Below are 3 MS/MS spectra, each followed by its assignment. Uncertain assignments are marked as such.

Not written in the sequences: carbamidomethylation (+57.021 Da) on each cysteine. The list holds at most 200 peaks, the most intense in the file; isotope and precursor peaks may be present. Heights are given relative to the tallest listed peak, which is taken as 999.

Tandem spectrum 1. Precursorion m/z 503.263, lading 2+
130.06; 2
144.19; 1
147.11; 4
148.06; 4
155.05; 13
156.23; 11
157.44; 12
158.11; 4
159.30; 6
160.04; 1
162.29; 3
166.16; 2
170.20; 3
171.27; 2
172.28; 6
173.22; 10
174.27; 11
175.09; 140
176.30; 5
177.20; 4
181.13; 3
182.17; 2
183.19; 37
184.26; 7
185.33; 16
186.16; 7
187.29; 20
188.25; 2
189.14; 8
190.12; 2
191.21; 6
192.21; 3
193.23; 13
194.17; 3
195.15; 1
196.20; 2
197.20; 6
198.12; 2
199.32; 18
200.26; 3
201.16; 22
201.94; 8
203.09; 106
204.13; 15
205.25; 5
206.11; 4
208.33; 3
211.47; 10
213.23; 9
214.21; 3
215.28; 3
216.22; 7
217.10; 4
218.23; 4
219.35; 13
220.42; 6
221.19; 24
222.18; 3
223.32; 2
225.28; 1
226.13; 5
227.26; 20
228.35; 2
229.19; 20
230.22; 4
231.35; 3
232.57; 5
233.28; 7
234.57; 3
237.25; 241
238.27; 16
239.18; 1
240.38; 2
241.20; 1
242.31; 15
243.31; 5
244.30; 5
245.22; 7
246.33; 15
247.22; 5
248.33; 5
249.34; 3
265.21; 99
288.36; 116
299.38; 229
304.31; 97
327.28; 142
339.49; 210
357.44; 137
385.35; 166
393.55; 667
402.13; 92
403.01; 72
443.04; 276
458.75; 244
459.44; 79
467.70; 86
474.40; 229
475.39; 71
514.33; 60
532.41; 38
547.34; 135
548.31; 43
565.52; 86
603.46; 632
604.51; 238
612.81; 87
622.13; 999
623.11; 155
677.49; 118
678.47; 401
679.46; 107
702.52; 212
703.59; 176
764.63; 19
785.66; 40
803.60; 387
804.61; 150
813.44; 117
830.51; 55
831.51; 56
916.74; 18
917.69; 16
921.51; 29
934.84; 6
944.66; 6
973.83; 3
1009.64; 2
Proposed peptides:
- AMTVEWIR (confident)
Bonds covered: 6 of 7
Neutral mass: 1004.511 Da
Peptide ends: one end was not made by the enzyme
Residues whose order the peaks leave open: A1-M2
Annotation: y1 or a2 (175.09) | b2 (203.09) | y2 (288.36) | b3 (304.31) | b4-H2O (385.35) | y6-H2O²⁺ (393.55) | y3 (474.40) | y3 M+1 (475.39) | b5-H2O (514.33) | b5 (532.41) | y4 (603.46) | y4 M+1 (604.51) | y5 (702.52) | y6-H2O (785.66) | y6 (803.60) | y6 M+1 (804.61) | b7-H2O (813.44) | b7 (831.51)

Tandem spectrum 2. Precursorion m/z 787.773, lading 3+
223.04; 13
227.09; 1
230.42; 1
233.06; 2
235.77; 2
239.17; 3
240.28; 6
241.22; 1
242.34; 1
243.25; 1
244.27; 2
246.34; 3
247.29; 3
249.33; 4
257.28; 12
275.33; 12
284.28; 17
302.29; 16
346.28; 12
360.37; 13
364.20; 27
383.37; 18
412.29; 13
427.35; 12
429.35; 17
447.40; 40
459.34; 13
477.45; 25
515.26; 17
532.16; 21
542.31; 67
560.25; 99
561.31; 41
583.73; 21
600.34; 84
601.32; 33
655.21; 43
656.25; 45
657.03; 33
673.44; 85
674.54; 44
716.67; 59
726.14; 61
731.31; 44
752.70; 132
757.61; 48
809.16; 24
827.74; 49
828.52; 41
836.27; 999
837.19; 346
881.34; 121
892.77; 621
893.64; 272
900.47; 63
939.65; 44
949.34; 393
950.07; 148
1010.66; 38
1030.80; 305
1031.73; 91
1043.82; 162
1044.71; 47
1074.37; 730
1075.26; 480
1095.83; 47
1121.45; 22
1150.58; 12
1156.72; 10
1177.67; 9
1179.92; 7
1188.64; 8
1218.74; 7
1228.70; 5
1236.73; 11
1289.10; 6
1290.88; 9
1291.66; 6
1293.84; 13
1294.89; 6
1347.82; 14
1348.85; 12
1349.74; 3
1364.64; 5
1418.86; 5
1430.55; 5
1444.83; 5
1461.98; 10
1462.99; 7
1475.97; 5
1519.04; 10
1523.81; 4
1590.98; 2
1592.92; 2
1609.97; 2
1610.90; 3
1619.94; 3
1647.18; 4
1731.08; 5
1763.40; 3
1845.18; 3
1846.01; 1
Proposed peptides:
- GIEFELLNPILATFDLEKLGK with an M+1 precursor (tentative)
- GIEFELLN[+0.9840]PILATFDLEKLGK (doubtful)
Neutral mass: 2360.297 Da (M+1 peak)
Annotation for the leading candidate: b4 (447.40) | b12²⁺ (656.25) | y15²⁺ (836.27) | y16²⁺ (892.77) | y8 (949.34) | y18²⁺ (1030.80) | y19²⁺ (1095.83) | y10 (1121.45)

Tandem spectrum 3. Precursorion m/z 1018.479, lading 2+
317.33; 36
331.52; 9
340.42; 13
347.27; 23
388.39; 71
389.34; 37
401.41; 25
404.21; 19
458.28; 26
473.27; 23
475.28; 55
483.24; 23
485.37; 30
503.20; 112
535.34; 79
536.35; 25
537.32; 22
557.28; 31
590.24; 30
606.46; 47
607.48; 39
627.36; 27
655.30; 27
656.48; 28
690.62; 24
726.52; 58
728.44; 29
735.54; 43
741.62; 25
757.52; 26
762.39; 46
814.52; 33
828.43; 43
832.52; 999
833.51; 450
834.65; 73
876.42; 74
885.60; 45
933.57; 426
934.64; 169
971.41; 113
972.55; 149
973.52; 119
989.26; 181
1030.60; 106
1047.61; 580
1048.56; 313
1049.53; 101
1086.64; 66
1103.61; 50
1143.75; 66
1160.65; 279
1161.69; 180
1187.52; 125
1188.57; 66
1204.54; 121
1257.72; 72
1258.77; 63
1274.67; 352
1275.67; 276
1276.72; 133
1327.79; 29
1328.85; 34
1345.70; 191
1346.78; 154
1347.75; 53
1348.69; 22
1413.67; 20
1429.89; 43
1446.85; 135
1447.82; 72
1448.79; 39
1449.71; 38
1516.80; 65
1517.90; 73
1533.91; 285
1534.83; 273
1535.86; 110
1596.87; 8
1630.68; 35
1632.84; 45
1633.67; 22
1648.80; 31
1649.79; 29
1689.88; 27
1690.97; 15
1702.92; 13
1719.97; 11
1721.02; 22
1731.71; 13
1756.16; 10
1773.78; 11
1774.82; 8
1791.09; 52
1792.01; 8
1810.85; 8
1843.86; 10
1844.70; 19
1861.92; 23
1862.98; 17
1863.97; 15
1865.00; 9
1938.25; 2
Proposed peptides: no peptide assigned
Neutral mass: 2034.943 Da

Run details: The proteins were cleaved with trypsin. MS used: LTQ Orbitrap Velos. MS2 resolution: low (0.5 m/z tolerance).